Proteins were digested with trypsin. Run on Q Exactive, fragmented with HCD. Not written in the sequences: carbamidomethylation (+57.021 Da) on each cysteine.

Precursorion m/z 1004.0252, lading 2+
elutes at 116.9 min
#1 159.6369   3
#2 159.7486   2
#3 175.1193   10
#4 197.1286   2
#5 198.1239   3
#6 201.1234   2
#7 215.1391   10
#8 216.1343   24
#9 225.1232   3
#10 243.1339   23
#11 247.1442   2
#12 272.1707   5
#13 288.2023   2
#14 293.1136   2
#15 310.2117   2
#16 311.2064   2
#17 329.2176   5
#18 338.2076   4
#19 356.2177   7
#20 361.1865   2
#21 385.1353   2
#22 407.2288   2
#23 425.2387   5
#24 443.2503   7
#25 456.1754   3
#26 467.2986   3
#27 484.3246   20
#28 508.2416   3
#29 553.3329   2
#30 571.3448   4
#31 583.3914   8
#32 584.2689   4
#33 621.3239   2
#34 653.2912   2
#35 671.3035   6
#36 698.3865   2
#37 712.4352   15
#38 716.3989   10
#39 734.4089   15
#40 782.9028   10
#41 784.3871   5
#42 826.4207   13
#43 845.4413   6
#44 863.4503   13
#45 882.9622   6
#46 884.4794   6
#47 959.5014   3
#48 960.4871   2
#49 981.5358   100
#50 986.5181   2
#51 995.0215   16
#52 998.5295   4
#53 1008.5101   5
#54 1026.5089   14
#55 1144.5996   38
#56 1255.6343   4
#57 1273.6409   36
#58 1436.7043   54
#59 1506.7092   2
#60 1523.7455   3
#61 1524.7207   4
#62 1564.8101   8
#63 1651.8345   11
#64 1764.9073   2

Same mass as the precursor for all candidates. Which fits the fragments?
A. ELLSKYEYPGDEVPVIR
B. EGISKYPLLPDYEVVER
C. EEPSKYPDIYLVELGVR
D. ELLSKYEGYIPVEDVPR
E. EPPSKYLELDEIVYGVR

A (ELLSKYEYPGDEVPVIR). For the b and y ions, the match counts are 23 for A, 1 for B, 1 for C, 17 for D and 1 for E.

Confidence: very strong
Peak annotations: 175.1193: y1 +R, 288.2023: y2 +I, 484.3246: y4 +PV, 583.3914: y5 +V, 712.4352: y6 +E, 884.4794: y8 +GD, 981.5358: y9 +P, 1144.5996: y10 +Y, 1273.6409: y11 +E, 1436.7043: y12 +Y, 1564.8101: y13 +K, 782.9028: y13++, 1651.8345: y14 +S, 826.4207: y14++, 1764.9073: y15 +L, 882.9622: y15++, 243.1339: b2 +EL, 356.2177: b3 +L, 443.2503: b4 +S, 571.3448: b5 +K, 734.4089: b6 +Y, 863.4503: b7 +E, 1026.5089: b8 +Y, 467.2986: y4-NH3, 1255.6343: y11-H2O, 225.1232: b2-H2O, 338.2076: b3-H2O, 425.2387: b4-H2O, 553.3329: b5-H2O, 716.3989: b6-H2O, 845.4413: b7-H2O, 1008.5101: b8-H2O, 1506.7092: b13-NH3, 215.1391: a2, 995.0215: precursor-H2O++, 197.1286: internal VP, 198.1239: internal SK-H2O, 201.1234: internal LS, 216.1343: internal SK, 293.1136: internal YE, 310.2117: internal PVI, 311.2064: internal LSK-H2O, 329.2176: internal LSK, 456.1754: internal YEY, 508.2416: internal SKYE, 584.2689: internal KYEY